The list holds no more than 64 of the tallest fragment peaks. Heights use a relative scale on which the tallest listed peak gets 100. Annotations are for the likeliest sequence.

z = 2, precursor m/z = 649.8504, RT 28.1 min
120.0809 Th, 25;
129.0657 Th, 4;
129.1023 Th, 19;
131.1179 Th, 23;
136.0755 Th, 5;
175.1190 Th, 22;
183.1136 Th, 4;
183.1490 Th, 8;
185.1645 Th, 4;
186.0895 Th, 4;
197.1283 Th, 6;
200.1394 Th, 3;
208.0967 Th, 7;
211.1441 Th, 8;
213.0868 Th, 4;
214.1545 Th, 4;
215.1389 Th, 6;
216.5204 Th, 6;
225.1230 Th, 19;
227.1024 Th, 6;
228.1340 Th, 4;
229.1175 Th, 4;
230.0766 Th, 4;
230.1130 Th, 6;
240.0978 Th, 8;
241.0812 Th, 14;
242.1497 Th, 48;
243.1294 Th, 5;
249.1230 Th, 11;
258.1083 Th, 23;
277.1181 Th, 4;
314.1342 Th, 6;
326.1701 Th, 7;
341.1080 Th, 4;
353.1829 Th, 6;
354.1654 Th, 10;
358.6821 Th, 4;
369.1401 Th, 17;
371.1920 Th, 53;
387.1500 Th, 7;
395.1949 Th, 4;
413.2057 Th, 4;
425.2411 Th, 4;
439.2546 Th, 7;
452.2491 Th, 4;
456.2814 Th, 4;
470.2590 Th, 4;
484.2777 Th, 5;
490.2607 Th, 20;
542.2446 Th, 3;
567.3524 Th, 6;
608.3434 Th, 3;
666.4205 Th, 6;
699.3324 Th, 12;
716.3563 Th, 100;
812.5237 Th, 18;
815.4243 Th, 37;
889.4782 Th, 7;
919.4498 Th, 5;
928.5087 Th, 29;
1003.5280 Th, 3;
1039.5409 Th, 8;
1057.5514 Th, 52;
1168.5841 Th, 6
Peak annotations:
- y_1 +R, 175.1190
- y_4 +SVE, 490.2607
- y_6 +PE, 716.3563
- y_6++, 358.6821
- y_7 +V, 815.4243
- y_8 +I, 928.5087
- y_9 +E, 1057.5514
- b_2 +IQ, 242.1497
- b_3 +E, 371.1920
- b_4 +I, 484.2777
- y_6-NH3, 699.3324
- y_9-H2O, 1039.5409
- y_10-NH3, 1168.5841
- b_2-NH3, 225.1230
- b_3-H2O, 353.1829
- b_3-NH3, 354.1654
- a_2, 214.1545
- a_4, 456.2814
- int. VP, 197.1283
- int. PE, 227.1024
- int. VE, 229.1175
- int. QE-CO, 230.1130
- int. QE-H2O, 240.0978
- int. QE, 258.1083
- int. PES, 314.1342
- int. VPE, 326.1701
- int. VPES, 413.2057
- int. EIVP, 439.2546
- int. QEIV, 470.2590
- int. PESVE, 542.2446
ID: IQEIVPESVER
Assignment confidence: 99%
Molecular formula: C56H95N15O20 | Theoretical neutral mass: 1297.6878 Da | Explained intensity: 67% | Backbone bonds with an ion: 6 of 10 | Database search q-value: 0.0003 | Order not shown by the fragments: I1-Q2, P6-E7, S8-E10

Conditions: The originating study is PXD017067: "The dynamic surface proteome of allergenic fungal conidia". Recorded for this sample: organism: Alternaria alternata; material: resting conidia. Digested with trypsin. Measurements were performed with Q Exactive as the instrument.